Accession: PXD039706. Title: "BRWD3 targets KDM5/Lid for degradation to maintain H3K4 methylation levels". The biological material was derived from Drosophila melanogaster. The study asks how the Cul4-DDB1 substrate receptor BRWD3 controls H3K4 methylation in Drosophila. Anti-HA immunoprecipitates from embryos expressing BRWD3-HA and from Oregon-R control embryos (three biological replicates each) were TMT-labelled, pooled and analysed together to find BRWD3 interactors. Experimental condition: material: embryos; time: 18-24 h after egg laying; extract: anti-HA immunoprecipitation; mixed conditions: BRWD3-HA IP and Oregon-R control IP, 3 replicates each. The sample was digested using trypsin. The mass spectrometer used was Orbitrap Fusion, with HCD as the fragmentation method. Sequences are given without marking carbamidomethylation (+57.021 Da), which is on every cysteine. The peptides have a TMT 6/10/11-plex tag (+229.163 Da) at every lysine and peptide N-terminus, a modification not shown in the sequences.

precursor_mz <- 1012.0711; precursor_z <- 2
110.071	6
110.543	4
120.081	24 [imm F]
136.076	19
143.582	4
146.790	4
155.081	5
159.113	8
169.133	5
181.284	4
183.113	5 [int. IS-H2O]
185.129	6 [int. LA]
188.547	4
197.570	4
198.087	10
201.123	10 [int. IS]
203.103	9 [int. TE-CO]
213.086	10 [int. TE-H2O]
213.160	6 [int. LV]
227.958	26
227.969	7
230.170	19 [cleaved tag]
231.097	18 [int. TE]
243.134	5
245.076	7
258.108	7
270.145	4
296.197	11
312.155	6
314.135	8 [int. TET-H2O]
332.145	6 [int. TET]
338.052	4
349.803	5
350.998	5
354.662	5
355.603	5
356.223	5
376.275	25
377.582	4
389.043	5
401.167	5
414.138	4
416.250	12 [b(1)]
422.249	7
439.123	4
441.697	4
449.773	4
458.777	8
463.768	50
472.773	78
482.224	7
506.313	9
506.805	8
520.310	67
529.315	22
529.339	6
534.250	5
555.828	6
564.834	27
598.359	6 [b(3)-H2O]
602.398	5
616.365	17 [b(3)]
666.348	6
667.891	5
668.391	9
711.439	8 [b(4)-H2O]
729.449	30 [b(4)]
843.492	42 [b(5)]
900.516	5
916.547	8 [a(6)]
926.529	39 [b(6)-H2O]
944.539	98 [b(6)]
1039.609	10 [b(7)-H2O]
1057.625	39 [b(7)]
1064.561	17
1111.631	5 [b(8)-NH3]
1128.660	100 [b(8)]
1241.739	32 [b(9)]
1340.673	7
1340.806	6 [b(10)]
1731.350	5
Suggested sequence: WISLNTLALVTETSVF
Posterior probability: 99%
Alternatives: none
Elemental formula: C92[13C]4H152N19[15N]O27
Monoisotopic mass: 2022.1240 Da
Mass error: +1.8 ppm
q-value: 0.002
Protein match: Clathrin heavy chain (Chc, P29742)
Location: 113-128
Taxon: Drosophila melanogaster
Neutral mass: 2022.128 Da
Termini: one end was not made by the enzyme
Order taken from the database: I2-S3, T11-F16